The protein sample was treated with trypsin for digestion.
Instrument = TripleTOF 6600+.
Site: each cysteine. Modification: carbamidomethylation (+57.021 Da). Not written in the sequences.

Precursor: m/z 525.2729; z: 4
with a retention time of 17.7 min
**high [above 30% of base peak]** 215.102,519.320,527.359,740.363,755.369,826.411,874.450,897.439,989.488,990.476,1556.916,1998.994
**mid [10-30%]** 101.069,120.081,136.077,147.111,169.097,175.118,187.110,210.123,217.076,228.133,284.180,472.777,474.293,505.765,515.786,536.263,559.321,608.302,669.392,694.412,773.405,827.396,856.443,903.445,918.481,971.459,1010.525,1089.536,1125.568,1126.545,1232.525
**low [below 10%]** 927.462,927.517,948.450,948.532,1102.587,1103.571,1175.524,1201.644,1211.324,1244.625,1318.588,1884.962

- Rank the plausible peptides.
  VDTSKLETVDIAADENIHK
Assignment confidence: firm
Runners-up: -

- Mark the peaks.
  m/z 147.111: y1
m/z 187.110: a2
m/z 215.102: b2
m/z 228.133: int(NI)
m/z 505.765: y9²⁺
m/z 536.263: b10-NH3²⁺
m/z 755.369: y6
m/z 773.405: b7
m/z 826.411: y7
m/z 856.443: b8-H2O
m/z 874.450: b8
m/z 897.439: y8
m/z 1010.525: y9
m/z 1125.568: y10
m/z 1201.644: b11
m/z 1998.994: y18

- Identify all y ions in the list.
  y1, y6, y7, y8, y9, y10 and y18.

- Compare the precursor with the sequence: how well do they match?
  +1.7 ppm, based on a calculated m/z of 525.2720.